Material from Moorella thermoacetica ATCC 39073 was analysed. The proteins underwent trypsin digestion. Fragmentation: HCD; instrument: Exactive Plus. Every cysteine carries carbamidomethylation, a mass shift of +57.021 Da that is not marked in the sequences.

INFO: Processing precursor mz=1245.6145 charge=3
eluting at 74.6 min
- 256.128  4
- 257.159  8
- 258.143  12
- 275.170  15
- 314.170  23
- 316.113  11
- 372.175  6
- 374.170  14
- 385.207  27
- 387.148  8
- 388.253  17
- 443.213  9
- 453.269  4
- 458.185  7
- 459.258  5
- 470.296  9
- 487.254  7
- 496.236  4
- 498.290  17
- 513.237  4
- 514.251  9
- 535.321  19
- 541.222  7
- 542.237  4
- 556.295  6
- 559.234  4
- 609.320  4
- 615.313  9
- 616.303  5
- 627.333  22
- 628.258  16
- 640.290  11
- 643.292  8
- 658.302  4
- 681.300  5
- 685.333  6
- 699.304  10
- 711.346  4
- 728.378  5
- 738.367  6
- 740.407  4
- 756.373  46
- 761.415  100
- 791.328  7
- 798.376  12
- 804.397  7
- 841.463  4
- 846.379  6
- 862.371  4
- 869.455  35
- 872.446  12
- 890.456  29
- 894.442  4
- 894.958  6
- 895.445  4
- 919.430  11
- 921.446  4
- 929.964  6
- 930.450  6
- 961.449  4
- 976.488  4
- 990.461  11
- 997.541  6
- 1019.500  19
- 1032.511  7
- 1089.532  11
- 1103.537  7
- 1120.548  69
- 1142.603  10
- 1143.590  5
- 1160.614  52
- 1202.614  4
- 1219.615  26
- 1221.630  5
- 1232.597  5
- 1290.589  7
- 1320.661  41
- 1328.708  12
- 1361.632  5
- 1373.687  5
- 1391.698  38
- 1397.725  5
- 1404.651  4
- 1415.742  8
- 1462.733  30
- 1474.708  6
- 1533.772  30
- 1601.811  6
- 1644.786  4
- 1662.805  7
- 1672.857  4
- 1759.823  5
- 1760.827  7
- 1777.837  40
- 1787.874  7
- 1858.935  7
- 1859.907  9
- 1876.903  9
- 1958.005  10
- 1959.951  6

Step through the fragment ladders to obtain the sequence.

The precursor sits at m/z 1245.6145 with charge 3+, so the neutral mass is 3733.822 Da.

y series, read from the C-terminus, beginning at water plus a proton (19.018):
y2 275.170: +256.152 = tentatively K + Q, order unknown
y3 388.253: +113.083 = L/I
y4 535.321: +147.068 = F
y6 761.415: +226.094 = tentatively E + P, order unknown
y7 890.456: +129.041 = E
y8 1019.500: +129.044 = E
y9 1120.548: +101.048 = T
y10 1219.615: +99.067 = V
y11 1320.661: +101.046 = T
y12 1391.698: +71.037 = A
y13 1462.733: +71.035 = A
y14 1533.772: +71.039 = A
y15 1662.805: +129.033 = E
y16 1777.837: +115.032 = D
y17 1876.903: +99.066 = V
Taking the last y ion from MH+ leaves 1857.93 = an unread stretch

With a proton (1.007) as the starting point, the b ladder from the N-terminus reads:
b? 314.170: +313.163 = an unread stretch
b? 385.207: +71.037 = A
b? 498.290: +113.083 = L/I
b? 627.333: +129.043 = E
b? 756.373: +129.040 = E
b? 869.455: +113.082 = L/I
b? 1160.614: +291.159 = tentatively K + Y, order unknown
b? 1328.708: +168.094 = tentatively A + P, order unknown
b? 1415.742: +87.034 = S
b? 1601.811: +186.069 = W
b? 1672.857: +71.046 = A
b? 1787.874: +115.017 = D

b 1787.874 plus y 1876.903 differs from the neutral mass plus two protons by 71.06 = A

These steps get as far as {313.163}ALEEL{291.159}{168.094}SWADAVDEAAATVTEE{226.094}FL{256.152}, leaving the gaps open. L = Leu or Ile.

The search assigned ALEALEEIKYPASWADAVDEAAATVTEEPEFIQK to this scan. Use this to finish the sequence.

The gap of 313.163 is ALE, calculated 313.164.
The gap of 291.159 is KY, calculated 291.158.
The gap of 168.094 is PA, calculated 168.090.
The gap of 226.094 is PE, calculated 226.095.
The gap of 256.152 is QK, calculated 256.154.
Whole peptide: calculated 3733.825 Da, measured 3733.822.

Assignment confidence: 99%
Peaks accounted for: 256.128 -> PAS internal, 257.159 -> y2-H2O, 258.143 -> y2-NH3, 275.170 -> y2, 314.170 -> b3, 316.113 -> DEA internal, 372.175 -> LEE internal, 374.170 -> PEF internal, 385.207 -> b4, 387.148 -> DEAA internal, 388.253 -> y3, 443.213 -> EALE internal, 470.296 -> a5, 487.254 -> PEFI internal, 498.290 -> b5, 535.321 -> y4, 609.320 -> b6-H2O, 615.313 -> PEFIQ internal, 627.333 -> b6, 728.378 -> a7, 738.367 -> b7-H2O, 756.373 -> b7, 761.415 -> y6, 841.463 -> a8, 869.455 -> b8, 872.446 -> y7-H2O, 890.456 -> y7, 894.442 -> b16 2+, 921.446 -> b17-NH3 2+, 929.964 -> b17 2+, 930.450 -> y17-NH3 2+, 1019.500 -> y8, 1120.548 -> y9, 1142.603 -> b10-H2O, 1143.590 -> b10-NH3, 1160.614 -> b10, 1219.615 -> y10, 1320.661 -> y11, 1328.708 -> b12, 1373.687 -> y12-H2O, 1391.698 -> y12, 1397.725 -> b13-H2O, 1415.742 -> b13, 1462.733 -> y13, 1533.772 -> y14, 1601.811 -> b14, 1662.805 -> y15, 1672.857 -> b15, 1759.823 -> y16-H2O, 1760.827 -> y16-NH3, 1777.837 -> y16, 1787.874 -> b16, 1876.903 -> y17